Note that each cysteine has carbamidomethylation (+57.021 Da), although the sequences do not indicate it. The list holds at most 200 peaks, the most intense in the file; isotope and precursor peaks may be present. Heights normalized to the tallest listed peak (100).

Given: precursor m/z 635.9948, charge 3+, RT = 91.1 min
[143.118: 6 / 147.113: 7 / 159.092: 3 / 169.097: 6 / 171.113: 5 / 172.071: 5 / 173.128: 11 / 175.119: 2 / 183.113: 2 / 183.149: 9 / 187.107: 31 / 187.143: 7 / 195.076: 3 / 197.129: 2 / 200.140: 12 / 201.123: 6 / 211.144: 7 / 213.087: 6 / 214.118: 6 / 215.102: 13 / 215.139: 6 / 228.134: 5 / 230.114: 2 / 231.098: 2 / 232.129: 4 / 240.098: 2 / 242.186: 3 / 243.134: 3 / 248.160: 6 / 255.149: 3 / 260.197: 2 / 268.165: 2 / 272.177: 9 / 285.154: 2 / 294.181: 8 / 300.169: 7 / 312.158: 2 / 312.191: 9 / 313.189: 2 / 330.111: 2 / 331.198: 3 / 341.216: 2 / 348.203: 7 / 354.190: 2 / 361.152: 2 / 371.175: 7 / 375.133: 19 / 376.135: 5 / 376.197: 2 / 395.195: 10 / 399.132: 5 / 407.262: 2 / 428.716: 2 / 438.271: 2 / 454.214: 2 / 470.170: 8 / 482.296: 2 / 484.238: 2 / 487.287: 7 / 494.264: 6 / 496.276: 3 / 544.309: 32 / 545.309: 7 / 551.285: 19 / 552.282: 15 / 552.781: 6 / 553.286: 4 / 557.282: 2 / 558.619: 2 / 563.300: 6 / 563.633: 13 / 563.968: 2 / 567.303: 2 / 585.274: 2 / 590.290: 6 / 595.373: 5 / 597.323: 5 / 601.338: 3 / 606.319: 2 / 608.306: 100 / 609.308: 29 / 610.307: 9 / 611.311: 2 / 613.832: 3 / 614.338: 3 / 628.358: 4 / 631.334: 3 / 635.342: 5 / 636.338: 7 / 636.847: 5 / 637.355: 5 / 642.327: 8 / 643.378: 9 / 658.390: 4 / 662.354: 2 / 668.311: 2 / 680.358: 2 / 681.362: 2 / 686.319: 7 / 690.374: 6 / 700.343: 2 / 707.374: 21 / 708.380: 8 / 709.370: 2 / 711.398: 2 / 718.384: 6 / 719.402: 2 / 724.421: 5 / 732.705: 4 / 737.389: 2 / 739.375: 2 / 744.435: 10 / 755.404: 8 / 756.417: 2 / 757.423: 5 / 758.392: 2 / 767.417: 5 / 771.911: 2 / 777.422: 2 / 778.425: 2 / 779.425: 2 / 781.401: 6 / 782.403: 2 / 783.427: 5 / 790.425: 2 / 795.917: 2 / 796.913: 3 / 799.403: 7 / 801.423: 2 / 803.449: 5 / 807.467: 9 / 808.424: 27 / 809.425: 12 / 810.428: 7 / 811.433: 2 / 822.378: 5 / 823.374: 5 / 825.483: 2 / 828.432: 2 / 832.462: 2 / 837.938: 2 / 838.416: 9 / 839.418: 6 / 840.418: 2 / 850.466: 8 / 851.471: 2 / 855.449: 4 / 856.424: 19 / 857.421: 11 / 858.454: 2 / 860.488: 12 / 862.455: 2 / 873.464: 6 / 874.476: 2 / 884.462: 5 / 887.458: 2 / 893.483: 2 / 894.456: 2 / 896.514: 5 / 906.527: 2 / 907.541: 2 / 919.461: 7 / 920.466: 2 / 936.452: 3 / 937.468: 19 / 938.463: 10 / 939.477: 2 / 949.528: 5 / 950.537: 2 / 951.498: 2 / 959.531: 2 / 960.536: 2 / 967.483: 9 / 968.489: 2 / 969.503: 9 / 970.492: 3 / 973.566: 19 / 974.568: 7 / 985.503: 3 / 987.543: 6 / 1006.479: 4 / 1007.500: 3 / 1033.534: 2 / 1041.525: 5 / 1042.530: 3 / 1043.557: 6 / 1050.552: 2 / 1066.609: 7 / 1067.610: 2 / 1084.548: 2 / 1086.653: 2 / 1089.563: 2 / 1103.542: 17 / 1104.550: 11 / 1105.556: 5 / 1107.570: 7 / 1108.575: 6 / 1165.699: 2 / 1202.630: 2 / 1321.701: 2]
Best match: DVCPLTLGIETVGGVM[Oxidation]TK
How sure: 99%
Mods: oxidation on M16
Molecular formula: C81H140N20O28S2
Mass error: +2.0 ppm
Explained intensity: 55%
Backbone bonds with an ion: 15 of 17
Protein match: Endoplasmic reticulum chaperone BiP (HSPA5, P11021)
Residues: 418-435
Precursor neutral mass: 1904.963 Da
Order not shown by the fragments: D1-V2, P4-L5
Peaks accounted for: 608.306 [y6], 544.309 [y6-CH4SO], 187.107 [a2], 609.308 [y6 isotope], 808.424 [y8], 707.374 [y7], 375.133 [b3], 856.424 [b8], 551.285 [y5], 937.468 [y9], 215.102 [b2], 809.425 [y8 isotope], 173.128 [internal TV-CO], 857.421 [b8 isotope], 938.463 [y9 isotope], 395.195 [y3], 969.503 [b9], 838.416 [b8-H2O], 643.378 [y7-CH4SO], 610.307 [y6 2nd isotope], 183.149 [internal PL-CO], 312.191 [internal PLT], 708.380 [y7 isotope], 294.181 [internal PLT-H2O], 211.144 [internal PL], 371.175 [internal CPL], 919.461 [y9-H2O], 1107.570 [y11], 545.309 [y6-CH4SO isotope], 147.113 [y1], 487.287 [y5-CH4SO], 799.403 [b7], 187.143 [internal LT-CO], 810.428 [y8 2nd isotope], 686.319 [b6], 143.118 [internal LG-CO], 215.139 [internal LT], 590.290 [y6-H2O], 839.418 [b8-H2O isotope], 201.123 [internal TV], 494.264 [y4], 1108.575 [y11 isotope], 248.160 [y2], 214.118 [internal VGG], 873.464 [y9-CH4SO], 213.087 [internal ET-H2O], 171.113 [internal LG], 757.423 [y15-H2O++], 376.135 [b3 isotope], 331.198 [y3-CH4SO], 243.134 [internal IE], 811.433 [y8 3rd isotope], 920.466 [y9-H2O isotope], 482.296 [internal PLTLG], 611.311 [y6 3rd isotope], 354.190 [y7++], 231.098 [internal ET], 197.129 [internal LT-H2O], 361.152 [internal GGVM[Oxidation]], 1321.701 [y13], 828.432 [a8], 951.498 [b9-H2O], 668.311 [b6-H2O], 183.113 [internal TV-H2O], 585.274 [b5], 1089.563 [y11-H2O], 887.458 [y17-NH3++], 1050.552 [y10], 313.189 [internal VGGV], 840.418 [b8-H2O 2nd isotope]

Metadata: The sample was obtained from Homo sapiens. Recorded for this sample: strain: NB4; material: cells; medium: RPMI-1640; method: label-free nanoLC-MS/MS, Q Exactive, Top10 HCD. Fragment ions were generated by HCD.